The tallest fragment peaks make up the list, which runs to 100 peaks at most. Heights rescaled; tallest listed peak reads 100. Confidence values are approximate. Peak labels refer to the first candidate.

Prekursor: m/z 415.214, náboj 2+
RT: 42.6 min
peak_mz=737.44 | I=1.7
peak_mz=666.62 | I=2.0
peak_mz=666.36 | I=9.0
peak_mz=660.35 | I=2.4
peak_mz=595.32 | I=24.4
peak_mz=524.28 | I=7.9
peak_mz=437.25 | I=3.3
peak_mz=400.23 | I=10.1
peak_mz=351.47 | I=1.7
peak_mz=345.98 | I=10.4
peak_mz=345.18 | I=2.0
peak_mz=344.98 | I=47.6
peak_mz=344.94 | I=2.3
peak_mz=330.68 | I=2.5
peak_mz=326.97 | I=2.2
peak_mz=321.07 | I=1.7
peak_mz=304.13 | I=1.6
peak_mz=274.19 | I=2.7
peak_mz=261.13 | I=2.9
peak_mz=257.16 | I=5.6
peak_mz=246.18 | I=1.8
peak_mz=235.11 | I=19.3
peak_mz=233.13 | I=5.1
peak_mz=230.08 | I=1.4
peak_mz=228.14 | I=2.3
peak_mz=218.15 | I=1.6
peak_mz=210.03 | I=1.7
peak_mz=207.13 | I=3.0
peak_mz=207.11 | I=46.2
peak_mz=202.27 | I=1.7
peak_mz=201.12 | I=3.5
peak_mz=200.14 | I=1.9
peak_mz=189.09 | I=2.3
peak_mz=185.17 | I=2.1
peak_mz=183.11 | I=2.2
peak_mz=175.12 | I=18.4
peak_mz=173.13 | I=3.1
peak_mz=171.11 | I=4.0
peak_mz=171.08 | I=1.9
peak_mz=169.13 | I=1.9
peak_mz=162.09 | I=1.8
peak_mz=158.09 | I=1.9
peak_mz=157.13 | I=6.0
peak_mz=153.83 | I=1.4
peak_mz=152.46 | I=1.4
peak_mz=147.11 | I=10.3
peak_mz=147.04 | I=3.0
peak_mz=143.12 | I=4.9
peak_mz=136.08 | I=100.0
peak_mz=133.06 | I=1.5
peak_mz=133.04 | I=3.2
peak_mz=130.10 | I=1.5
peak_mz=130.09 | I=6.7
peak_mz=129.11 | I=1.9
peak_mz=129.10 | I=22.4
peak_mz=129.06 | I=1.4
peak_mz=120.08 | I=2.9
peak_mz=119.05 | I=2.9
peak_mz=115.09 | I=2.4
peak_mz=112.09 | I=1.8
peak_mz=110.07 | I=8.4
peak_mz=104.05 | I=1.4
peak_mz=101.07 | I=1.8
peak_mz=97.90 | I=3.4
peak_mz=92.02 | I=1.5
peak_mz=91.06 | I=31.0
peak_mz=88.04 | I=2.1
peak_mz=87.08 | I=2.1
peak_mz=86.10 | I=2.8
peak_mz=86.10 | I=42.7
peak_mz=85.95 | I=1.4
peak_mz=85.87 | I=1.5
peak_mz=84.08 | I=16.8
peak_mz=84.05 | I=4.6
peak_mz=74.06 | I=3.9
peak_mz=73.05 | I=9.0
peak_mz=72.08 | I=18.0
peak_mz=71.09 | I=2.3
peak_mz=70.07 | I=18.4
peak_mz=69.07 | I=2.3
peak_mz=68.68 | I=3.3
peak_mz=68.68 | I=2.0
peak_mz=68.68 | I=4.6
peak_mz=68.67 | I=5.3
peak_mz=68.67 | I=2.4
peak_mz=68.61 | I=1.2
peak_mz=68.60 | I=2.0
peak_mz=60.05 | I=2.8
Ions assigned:
* 175.12 = y1
* 274.19 = y2
* 437.25 = y3
* 524.28 = y4
* 595.32 = y5
* 666.36 = y6
* 235.11 = b2
* 158.09 = y1-NH3
* 257.16 = y2-NH3
* 207.11 = a2
* 60.05 = immonium S
* 72.08 = immonium V
* 112.09 = immonium R-NH3
* 129.11 = immonium R
* 136.08 = immonium Y
Candidates:
#1 YAASYVR (99%)
Modifications: none; Elemental formula: C38H56N10O11; Theoretical neutral mass: 828.4130 Da; Intensity explained: 41%; Bonds covered: 6 of 6; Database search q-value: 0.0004; Observed mass: 828.413 Da; Order not shown by the fragments: none

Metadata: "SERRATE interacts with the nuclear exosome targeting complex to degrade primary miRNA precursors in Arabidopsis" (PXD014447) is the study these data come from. The sample originates from Arabidopsis thaliana. Digest: trypsin. Spectra from Q Exactive.